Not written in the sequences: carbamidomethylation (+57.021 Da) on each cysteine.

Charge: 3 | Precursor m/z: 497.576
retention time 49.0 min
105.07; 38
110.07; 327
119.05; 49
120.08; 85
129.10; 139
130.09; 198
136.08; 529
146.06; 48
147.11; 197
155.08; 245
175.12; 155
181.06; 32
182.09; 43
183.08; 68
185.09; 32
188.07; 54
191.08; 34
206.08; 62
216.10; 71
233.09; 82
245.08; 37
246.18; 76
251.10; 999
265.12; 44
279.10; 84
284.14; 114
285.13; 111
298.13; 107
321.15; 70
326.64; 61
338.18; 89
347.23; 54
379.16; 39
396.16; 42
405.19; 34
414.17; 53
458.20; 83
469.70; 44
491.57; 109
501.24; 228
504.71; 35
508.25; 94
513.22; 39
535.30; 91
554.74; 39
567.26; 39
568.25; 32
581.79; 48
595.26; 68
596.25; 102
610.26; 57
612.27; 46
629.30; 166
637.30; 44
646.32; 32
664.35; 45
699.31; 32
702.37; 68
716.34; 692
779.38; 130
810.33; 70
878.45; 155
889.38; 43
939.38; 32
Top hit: QAEFHVDESTTVK
Match confidence: very high
Close rivals: nothing close
Elemental formula: C64H99N17O24
Monoisotopic mass: 1489.7049 Da
Identified fragments: 110.07 imm H | 130.09 y(1)-NH3 | 147.11 y(1) | 878.45 y(8) | 129.10 y(1)-H2O | 779.38 y(7) | 491.57 parent-H2O³⁺ | 298.13 b(5)-H2O²⁺ | 596.25 b(5)-NH3 | 508.25 y(9)²⁺ | 535.30 y(5) | 120.08 imm F | 458.20 b(4)-H2O | 246.18 y(2) | 595.26 b(5)-H2O | 183.08 b(2)-NH3 | 347.23 y(3) | 414.17 int(EFH) | 581.79 y(10)²⁺ | 664.35 y(6) | 469.70 b(8)-H2O²⁺ | 637.30 y(11)-H2O²⁺ | 182.09 b(2)-H2O | 396.16 int(EFH-H2O) | 513.22 b(9)-H2O²⁺ | 405.19 b(7)-H2O²⁺ | 939.38 b(8)-NH3

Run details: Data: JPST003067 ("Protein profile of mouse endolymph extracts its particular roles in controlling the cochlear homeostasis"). The sample originates from Mus musculus. Conditions of this sample: strain: C57BL/6J. For digestion, trypsin was used. Spectra from Q Exactive.